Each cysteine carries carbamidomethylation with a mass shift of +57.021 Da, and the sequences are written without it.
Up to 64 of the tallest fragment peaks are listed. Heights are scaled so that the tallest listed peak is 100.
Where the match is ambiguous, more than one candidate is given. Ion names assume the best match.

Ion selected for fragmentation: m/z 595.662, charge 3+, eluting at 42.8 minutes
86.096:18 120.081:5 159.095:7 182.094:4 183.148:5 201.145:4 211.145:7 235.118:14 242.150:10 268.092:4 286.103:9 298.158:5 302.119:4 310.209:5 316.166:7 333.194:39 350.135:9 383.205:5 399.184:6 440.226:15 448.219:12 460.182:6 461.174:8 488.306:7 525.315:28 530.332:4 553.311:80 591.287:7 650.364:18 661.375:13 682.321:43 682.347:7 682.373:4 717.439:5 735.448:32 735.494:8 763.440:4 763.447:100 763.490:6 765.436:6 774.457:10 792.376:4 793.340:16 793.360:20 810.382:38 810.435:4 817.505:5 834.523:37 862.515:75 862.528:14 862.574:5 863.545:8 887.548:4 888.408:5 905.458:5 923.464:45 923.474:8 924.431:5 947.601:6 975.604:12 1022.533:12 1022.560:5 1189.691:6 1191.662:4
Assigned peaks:
- y2 +WK, 333.194
- y3 +D, 448.219
- y5 +SF, 682.321
- y6 +Q, 810.382
- y7 +L, 923.464
- y8 +V, 1022.533
- b3 +RPE, 383.205
- b4 +G, 440.226
- b5 +I, 553.311
- b6 +P, 650.364
- b7 +L, 763.447
- b8 +V, 862.515
- b9 +L, 975.604
- b9 2+, 488.306
- y2-NH3, 316.166
- y6-H2O, 792.376
- y6-NH3, 793.360
- y7-H2O, 905.458
- a5, 525.315
- a7, 735.448
- a8, 834.523
- a9, 947.601
- internal IP-CO, 183.148
- internal IP, 211.145
- internal LQ, 242.150
- internal SFD, 350.135
- Imm-L/I, 86.096
- Imm-F, 120.081
Leading candidate: RPEGIPLVLQSFDWK, 0.99
Mods: none
Theoretical neutral mass: 1783.9621 Da
Matched intensity: 74%
Backbone bonds with an ion: 10 of 14
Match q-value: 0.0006
Organism: Schistosoma haematobium
Order not shown by the fragments: R1-E3, S11-F12, W14-K15

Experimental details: Biological source: Schistosoma haematobium. The sample: run type: fraction series; strain: Egyptian strain; extract: OFFGEL fraction, trypsin digest; fraction: 10. Digestion of the proteins employed trypsin. The measurements were made on TripleTOF 5600.